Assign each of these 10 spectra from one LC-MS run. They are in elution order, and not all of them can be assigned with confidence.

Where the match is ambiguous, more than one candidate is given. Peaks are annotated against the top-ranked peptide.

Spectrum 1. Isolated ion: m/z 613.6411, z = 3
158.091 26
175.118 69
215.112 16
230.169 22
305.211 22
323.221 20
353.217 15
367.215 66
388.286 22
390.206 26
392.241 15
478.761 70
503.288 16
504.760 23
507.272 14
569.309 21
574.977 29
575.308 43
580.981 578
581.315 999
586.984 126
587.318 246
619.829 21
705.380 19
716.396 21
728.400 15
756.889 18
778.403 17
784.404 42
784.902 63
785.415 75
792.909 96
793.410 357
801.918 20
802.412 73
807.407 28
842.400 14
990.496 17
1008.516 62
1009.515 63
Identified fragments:
158.091	y1-NH3+
175.118	y1+
215.112	y2-NH3+
305.211	cleaved tag
367.215	b5++
390.206	y4+
392.241	b1+
478.761	b8-H3PO4++
503.288	y5+
504.760	y11-H3PO4++
507.272	b9-H3PO4++
580.981	prec-H3PO4+++
581.315	prec-H3PO4+++ iso1
619.829	b11-H3PO4++
716.396	b5-NH3+
728.400	y7+
785.415	y8+
1008.516	y11-H3PO4+
1009.515	y11-H3PO4+ iso1
Call: (tmtpro)-SAGGRPGS(ph)GPQLGTGR
Probability correct: 90%

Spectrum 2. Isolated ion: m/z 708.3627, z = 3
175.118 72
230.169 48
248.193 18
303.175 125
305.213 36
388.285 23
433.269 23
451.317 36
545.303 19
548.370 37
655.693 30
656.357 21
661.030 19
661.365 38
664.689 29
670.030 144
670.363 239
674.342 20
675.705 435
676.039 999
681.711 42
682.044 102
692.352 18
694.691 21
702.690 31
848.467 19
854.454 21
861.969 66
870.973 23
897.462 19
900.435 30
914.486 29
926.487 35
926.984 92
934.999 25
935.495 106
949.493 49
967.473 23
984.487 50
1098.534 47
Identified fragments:
175.118	y1+
303.175	y2+
305.213	cleaved tag
545.303	y4+
674.342	y5+
675.705	prec-H3PO4+++
676.039	prec-H3PO4+++ iso1
702.690	prec-NH3+++
861.969	b12-H3PO4++
900.435	y7+
1098.534	y9+
Call: (tmtpro)-RLS(ph)QRPTPEELEQR
Probability correct: 85%

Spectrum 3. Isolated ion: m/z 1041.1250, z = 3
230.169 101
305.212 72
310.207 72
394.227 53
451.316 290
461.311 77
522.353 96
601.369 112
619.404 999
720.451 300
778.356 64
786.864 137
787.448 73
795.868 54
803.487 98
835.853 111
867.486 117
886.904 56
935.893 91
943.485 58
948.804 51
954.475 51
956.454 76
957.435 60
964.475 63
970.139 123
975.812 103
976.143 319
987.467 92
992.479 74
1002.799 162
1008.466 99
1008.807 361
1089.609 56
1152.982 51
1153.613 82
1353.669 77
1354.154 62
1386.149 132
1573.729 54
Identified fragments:
305.212	cleaved tag
310.207	y3++
394.227	b4-H3PO4++
451.316	y1+
461.311	b1+
522.353	y2+
601.369	b3-H3PO4+
619.404	y3+
720.451	y4+
787.448	b4-H3PO4+
803.487	y5-CH4SO+
835.853	b12-H3PO4++
867.486	y5+
935.893	b14-H3PO4++
956.454	b5+
1008.466	prec-H3PO4+++
1089.609	y8-CH4SO+
1153.613	y8+
Call: (tmtpro)-RAS(ph)WAS(ph)ENGETDAEGTQM(ox)TPAK(tmtpro)
Probability correct: 75%
Alternative assignments: (tmtpro)-RAS(ph)WASENGET(ph)DAEGTQM(ox)TPAK(tmtpro) (prob. 20%)
Localization is not certain.

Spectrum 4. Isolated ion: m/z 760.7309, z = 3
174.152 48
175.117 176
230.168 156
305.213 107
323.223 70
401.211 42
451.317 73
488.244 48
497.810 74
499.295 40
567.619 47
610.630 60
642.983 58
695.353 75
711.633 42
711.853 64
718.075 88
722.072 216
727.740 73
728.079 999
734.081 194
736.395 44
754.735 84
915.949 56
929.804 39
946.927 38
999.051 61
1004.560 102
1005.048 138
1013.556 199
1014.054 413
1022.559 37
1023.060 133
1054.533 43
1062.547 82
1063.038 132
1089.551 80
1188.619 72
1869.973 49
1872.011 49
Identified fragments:
175.117	y1+
305.213	cleaved tag
401.211	y3+
488.244	y4+
497.810	b4-H3PO4++
728.079	prec-H3PO4+++
754.735	prec-H2O+++
1004.560	b14-H3PO4++
1089.551	y10+
1188.619	y11+
Call: (tmtpro)-K(tmtpro)TSS(ph)VSSISQVSPER
Probability correct: 50%
Alternative assignments: (tmtpro)-K(tmtpro)TS(ph)SVSSISQVSPER (prob. 30%); (tmtpro)-K(tmtpro)T(ph)SSVSSISQVSPER (prob. 10%)
Localization is not certain.

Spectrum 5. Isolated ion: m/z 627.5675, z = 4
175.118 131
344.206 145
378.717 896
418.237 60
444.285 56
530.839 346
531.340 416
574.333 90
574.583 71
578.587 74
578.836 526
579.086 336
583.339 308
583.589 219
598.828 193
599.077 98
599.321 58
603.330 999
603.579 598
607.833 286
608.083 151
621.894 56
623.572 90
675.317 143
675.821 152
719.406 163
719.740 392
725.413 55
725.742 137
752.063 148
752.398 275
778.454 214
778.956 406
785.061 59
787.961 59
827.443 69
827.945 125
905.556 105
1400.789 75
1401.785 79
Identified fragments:
175.118	y1+
344.206	b3++
378.717	b4-H3PO4++
418.237	y4+
530.839	y7++
531.340	y7++ iso1
621.894	y9-H3PO4++
675.317	b9-H3PO4++
675.821	b9-H3PO4++ iso1
778.454	y12-H3PO4++
827.443	y12++
827.945	y12++ iso1
Call: (tmtpro)-RPES(ph)PSEIS(ph)PIK(tmtpro)GSVR
Probability correct: 85%

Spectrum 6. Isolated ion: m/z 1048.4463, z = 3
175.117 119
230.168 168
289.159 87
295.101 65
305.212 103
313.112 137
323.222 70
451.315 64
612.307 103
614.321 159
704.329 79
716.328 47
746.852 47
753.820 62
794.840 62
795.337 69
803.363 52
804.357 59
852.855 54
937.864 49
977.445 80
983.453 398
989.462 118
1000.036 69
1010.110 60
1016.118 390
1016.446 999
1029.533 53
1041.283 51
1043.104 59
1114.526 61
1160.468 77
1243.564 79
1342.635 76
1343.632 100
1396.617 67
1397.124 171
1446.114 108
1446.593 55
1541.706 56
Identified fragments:
175.117	y1+
289.159	y2+
305.212	cleaved tag
612.307	b8++
614.321	y5+
704.329	b10-H3PO4++
794.840	b11-H3PO4++
795.337	b11-H3PO4++ iso1
1114.526	y9+
1243.564	y10+
1342.635	y11+
1343.632	y11+ iso1
Call: (tmtpro)-SQTTTERDS(ph)DT(ph)DVEEEELPVENR
Probability correct: 35%
Alternative assignments: (tmtpro)-S(ph)QTTTERDSDT(ph)DVEEEELPVENR (prob. 30%); (tmtpro)-SQT(ph)TTERDSDT(ph)DVEEEELPVENR (prob. 5%)
Localization is not certain.

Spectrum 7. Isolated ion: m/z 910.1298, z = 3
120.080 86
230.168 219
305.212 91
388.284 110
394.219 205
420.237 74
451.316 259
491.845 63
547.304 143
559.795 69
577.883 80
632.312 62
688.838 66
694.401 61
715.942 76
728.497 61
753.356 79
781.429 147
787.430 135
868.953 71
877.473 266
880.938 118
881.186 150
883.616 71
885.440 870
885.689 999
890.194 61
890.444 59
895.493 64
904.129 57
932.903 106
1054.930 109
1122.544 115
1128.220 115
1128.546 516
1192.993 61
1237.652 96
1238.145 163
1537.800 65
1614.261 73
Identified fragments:
305.212	cleaved tag
420.237	b1+
451.316	y1+
547.304	b5-H3PO4++
694.401	y3+
781.429	y4+
868.953	b11-H3PO4++
877.473	prec-H3PO4+++
904.129	prec-H2O+++
1537.800	y11+
Call: (tmtpro)-DGDK(tmtpro)S(ph)PMSSLQISNEK(tmtpro)
Probability correct: 90%

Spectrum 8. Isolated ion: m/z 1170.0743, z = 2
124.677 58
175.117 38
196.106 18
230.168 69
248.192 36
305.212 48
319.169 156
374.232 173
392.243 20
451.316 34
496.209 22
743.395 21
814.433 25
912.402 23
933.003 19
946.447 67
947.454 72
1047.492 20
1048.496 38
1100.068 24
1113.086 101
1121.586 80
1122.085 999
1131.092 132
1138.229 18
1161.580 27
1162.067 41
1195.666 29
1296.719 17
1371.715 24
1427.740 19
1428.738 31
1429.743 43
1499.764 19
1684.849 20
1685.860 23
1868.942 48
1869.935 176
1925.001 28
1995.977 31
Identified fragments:
175.117	y1+
305.212	cleaved tag
319.169	y3+
743.395	b6-H3PO4+
814.433	b7-H3PO4+
912.402	b7+
946.447	y9+
947.454	y9+ iso1
1047.492	y10+
1427.740	y14+
1428.738	y14+ iso1
1429.743	y14+ iso2
Call: (tmtpro)-S(ph)PSGGAAGPLLTPSQSLDGSR
Probability correct: 65%
Alternative assignments: (tmtpro)-SPS(ph)GGAAGPLLTPSQSLDGSR (prob. 25%)
Localization is not certain.

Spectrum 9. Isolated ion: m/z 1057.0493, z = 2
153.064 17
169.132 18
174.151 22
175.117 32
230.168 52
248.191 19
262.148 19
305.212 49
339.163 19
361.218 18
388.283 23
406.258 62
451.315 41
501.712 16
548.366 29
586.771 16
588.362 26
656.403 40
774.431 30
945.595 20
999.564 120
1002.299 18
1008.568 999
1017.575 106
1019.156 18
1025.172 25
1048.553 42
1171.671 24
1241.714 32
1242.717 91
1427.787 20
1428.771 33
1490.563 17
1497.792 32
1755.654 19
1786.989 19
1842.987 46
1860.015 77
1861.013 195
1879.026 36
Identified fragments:
175.117	y1+
262.148	y2+
305.212	cleaved tag
361.218	y3+
406.258	b1+
588.362	b3-H3PO4+
656.403	y6+
774.431	b5-H3PO4+
1241.714	y12+
Call: (tmtpro)-TLS(ph)ADASVNTLPVVVSR
Probability correct: 90%

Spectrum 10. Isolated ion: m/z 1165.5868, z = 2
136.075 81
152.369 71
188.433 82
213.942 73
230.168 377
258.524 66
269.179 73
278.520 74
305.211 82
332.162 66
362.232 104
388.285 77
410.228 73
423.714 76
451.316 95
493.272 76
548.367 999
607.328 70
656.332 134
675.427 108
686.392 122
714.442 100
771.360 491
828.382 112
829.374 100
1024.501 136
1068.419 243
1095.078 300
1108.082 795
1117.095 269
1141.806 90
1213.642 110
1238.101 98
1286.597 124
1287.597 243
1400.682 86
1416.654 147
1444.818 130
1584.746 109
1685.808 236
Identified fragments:
136.075	imm Y
305.211	cleaved tag
362.232	b1+
451.316	y1+
493.272	b2+
548.367	y2+
656.332	b3+
771.360	b4+
828.382	b5+
1024.501	b7+
1286.597	b9+
Call: (tmtpro)-GMYDGPVFDLTTT(ph)PK(tmtpro)
Probability correct: 55%
Alternative assignments: (tmtpro)-GMYDGPVFDLT(ph)TTPK(tmtpro) (prob. 20%); (tmtpro)-GMYDGPVFDLTT(ph)TPK(tmtpro) (prob. 15%)
Localization is not certain.

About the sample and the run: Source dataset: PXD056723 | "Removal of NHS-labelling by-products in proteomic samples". The study's record names Homo sapiens and Bos taurus. Sample details: strain: Expi293; material: cell line tryptic peptides; treatment: pooled quench conditions; extract: phosphopeptide enriched (Zr IMAC); pooled channels: Tris, hydroxylamine, methylamine quench. Digestion: trypsin. Acquired on Orbitrap Ascend with HCD.